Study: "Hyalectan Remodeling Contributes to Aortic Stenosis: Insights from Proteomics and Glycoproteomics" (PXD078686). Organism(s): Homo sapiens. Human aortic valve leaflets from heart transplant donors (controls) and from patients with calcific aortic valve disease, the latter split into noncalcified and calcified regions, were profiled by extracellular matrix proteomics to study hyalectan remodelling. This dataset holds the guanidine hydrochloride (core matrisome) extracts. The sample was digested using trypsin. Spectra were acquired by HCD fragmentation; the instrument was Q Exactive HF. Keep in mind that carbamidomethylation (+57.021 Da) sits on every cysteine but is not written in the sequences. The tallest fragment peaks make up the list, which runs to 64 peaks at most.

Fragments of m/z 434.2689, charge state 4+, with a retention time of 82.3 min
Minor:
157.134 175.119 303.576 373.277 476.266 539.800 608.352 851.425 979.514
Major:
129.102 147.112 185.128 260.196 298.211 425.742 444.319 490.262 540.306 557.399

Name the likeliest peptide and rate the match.
KALTGHLEEVVLALLK
Certainty: 99%

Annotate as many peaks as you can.
129.102 (y1-18), 147.112 (y1), 157.134 (int AL-28), 185.128 (int AL), 260.196 (y2), 298.211 (int LAL), 373.277 (y3), 425.742 (b8^2+), 444.319 (y4), 490.262 (b9^2+), 539.800 (b10^2+), 557.399 (y5), 608.352 (b6), 979.514 (b9)